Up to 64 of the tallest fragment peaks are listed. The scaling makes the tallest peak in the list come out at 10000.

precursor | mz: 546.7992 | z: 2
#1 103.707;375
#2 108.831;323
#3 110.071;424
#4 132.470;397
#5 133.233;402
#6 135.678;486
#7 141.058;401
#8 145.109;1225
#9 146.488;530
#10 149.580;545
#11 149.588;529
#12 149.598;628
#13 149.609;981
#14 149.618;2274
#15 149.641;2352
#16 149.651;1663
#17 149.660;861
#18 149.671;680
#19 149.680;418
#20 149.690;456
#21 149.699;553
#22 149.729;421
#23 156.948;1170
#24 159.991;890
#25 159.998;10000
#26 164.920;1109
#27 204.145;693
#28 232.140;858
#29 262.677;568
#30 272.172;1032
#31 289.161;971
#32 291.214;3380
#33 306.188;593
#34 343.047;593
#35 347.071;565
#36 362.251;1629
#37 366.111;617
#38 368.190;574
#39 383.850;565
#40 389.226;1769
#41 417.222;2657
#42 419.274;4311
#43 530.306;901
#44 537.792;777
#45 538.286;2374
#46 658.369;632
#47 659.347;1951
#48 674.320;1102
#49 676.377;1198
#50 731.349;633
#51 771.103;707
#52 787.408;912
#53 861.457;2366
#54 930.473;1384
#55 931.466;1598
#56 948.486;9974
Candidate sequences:
#1 (+144.10)-SGQQEGAK(+144.10): near certain, 99%
Elemental formula: C39[13C]6H77N13[15N]2O16
Calculated mass: 1091.5815 Da
Intensity explained: 39%
Bond coverage: 6 of 7
Protein: Aldehyde dehydrogenase, mitochondrial (Aldh2, P47738)
Organism: Mus musculus
Neutral mass: 1091.584 Da
Stretches of unproven order: Q4-E5
Peak assignments:
291.21 y1
362.25 y2
419.27 y3
676.38 y5
861.46 y7
232.14 b1
289.16 b2
417.22 b3
674.32 b5
731.35 b6
530.31 y4-H2O
658.37 y5-H2O
659.35 y5-NH3
787.41 y6-NH3
204.15 a1
389.23 a3
537.79 precursor-H2O++
538.29 precursor-NH3++
145.11 cleaved tag

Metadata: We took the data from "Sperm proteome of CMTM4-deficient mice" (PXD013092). Organism(s): Mus musculus. Sample details: material: sperm; itraq mix: Cmtm4 knockout and wild type. Protease: trypsin. Instrument = Q Exactive.